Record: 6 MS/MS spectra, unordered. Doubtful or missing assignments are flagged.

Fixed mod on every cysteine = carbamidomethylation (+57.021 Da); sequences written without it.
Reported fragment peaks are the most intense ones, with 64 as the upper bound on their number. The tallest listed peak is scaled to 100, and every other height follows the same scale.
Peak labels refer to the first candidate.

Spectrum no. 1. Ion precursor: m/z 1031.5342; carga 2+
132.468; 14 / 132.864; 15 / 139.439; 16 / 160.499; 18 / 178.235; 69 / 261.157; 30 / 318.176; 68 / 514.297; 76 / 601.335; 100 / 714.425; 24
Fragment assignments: y2 at 261.16; y3 at 318.18; y5 at 514.30; y6 at 601.34; y7 at 714.43
Interpretation: KGDILFSNDGNSVISPVGNK picked at isotope +1 (0.90)
Mods: none
Molecular formula: C89H145N25O31
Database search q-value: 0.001

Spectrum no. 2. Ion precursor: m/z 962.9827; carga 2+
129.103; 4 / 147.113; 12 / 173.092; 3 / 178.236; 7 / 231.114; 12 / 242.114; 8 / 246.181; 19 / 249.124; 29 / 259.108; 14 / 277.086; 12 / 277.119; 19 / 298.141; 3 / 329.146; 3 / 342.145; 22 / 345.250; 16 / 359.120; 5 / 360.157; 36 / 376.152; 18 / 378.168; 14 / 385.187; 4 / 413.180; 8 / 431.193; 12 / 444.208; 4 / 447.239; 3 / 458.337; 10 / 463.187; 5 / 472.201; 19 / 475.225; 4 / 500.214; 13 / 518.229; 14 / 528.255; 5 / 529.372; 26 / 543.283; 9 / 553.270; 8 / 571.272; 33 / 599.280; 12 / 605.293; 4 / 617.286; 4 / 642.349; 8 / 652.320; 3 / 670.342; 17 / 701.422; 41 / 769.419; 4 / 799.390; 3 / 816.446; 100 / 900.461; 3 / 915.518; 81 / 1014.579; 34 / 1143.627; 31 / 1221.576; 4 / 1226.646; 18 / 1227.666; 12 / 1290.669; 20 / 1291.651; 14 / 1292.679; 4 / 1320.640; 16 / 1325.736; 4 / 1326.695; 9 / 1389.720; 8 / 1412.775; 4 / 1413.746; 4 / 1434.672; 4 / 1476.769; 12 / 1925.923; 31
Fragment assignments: y1-H2O at 129.10; y1 at 147.11; int TA at 173.09; y2 at 246.18; a2 at 249.12; b2-H2O at 259.11; int M[Oxidation]E at 277.09; b2 at 277.12; y3 at 345.25; int N[Deamidated]GDA at 359.12; b3-H2O at 360.16; int VM[Oxidation]E at 376.15; b3 at 378.17; b4-H2O at 431.19; y4 at 458.34; int SVM[Oxidation]E at 463.19; int VM[Oxidation]EV at 475.23; b5-H2O at 518.23; y5 at 529.37; b6-H2O at 617.29; y7 at 701.42; y8 at 816.45; y9 at 915.52; y10 at 1014.58; y11 at 1143.63; y12 at 1290.67; y13-CH4SO at 1325.74; y13 at 1389.72; y14 at 1476.77
Interpretation: EFTASVM[Oxidation]EVVN[Deamidated]GDALVVK (0.99)
Mods: oxidation on M7 and deamidation on N11
Molecular formula: C84H137N19O30S
Error: +0.5 ppm
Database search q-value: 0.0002

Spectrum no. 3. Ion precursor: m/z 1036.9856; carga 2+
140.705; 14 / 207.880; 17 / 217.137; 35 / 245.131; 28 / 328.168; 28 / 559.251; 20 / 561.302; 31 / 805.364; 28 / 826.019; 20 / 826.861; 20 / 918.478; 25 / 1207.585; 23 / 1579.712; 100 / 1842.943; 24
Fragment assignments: a2 at 217.14; b2 at 245.13; b3-H2O at 328.17; y5 at 561.30; y7 at 805.36; y11 at 1207.59; y16 at 1579.71
Interpretation: MITFGGGNSSTTLEDTGEVR picked at isotope +1 (0.90)
Mods: none
Molecular formula: C85H138N24O34S
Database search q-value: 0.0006

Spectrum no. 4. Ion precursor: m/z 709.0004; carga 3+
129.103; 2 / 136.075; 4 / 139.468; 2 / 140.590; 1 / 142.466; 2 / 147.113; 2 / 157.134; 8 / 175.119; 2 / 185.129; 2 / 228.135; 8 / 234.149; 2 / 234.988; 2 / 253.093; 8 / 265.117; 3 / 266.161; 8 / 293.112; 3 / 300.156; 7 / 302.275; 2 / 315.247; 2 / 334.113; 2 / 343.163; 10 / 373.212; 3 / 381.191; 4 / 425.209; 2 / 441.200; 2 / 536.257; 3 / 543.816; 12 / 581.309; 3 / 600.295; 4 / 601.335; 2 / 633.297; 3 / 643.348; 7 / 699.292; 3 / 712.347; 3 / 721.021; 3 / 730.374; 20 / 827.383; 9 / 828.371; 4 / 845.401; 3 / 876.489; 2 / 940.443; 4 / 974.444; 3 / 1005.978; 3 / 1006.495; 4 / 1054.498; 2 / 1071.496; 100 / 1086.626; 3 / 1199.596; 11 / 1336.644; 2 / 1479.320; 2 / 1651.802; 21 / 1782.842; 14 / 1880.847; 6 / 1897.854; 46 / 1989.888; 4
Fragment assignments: y1 at 175.12; b2 at 228.14; int DH at 253.09; int HK at 266.16; b3 at 343.16; int DHK at 381.19; y9 2+ at 536.26; y10 2+ at 600.30; y16 3+ at 633.30; y5 at 643.35; y6 at 730.37; y7-H2O at 827.38; y7-NH3 at 828.37; y7 at 845.40; y16-H2O 2+ at 940.44; y8 at 974.44; y17 2+ at 1005.98; b9 at 1054.50; y9 at 1071.50; y10 at 1199.60; y11 at 1336.64; y14 at 1651.80; y15 at 1782.84; y16-NH3 at 1880.85; y16 at 1897.85
Interpretation: [Carbamyl]-AIDMSIDHKPEDSPELER (0.85) or another sequence or form (0.15)
Mods: carbamylation on the N-terminus
Molecular formula: C88H141N25O34S
Error: +0.0 ppm
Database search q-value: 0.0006

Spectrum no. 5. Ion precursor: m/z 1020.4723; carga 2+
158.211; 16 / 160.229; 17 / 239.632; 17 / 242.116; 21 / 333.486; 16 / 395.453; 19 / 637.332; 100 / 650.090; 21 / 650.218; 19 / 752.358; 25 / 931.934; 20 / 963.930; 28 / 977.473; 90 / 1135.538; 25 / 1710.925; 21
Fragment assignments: y5 at 637.33; y6 at 752.36; y18 2+ at 963.93; y8 at 977.47; y10 at 1135.54
Interpretation: IP[Oxidation]GSSMTSQSAPQN[Deamidated]SVFER (0.45) or IPGSSM[Oxidation]TSQSAPQN[Deamidated]SVFER (0.45)

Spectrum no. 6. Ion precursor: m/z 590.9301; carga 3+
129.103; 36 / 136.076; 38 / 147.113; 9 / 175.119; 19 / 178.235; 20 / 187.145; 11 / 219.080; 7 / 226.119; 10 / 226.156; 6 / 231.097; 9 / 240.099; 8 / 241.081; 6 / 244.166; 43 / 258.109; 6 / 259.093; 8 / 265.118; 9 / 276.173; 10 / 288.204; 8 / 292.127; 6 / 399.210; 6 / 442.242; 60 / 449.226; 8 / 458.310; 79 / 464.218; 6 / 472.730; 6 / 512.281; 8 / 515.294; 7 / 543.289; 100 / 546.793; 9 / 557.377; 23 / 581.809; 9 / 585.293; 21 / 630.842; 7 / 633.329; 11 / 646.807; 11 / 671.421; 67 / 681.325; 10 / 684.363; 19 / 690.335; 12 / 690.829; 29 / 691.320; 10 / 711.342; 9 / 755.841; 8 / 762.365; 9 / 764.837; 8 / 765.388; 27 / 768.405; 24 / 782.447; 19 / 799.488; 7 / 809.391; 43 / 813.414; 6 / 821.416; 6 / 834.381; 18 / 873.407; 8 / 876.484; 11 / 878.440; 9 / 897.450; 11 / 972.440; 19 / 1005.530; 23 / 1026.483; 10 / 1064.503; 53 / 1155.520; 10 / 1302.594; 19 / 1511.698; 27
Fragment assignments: y1 at 175.12; a2 at 231.10; b2-H2O at 241.08; b2 at 259.09; y3 at 399.21; y4 at 585.29; y11 2+ at 646.81; y12-H2O 2+ at 681.33; y5 at 684.36; y12 2+ at 690.34; y13 2+ at 755.84; y6 at 821.42; y7 at 878.44; y9 at 1064.50
Interpretation: EEMSLDGEGHVWSHR picked at isotope +2 (0.99)
Mods: none
Molecular formula: C74H109N23O26S
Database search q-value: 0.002

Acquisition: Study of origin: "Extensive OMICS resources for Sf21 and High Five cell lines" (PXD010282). Organisms in this study: Spodoptera frugiperda and Trichoplusia ni. enzyme=trypsin. Fragment peaks have been charge-reduced to 1+ wherever their charge could be determined.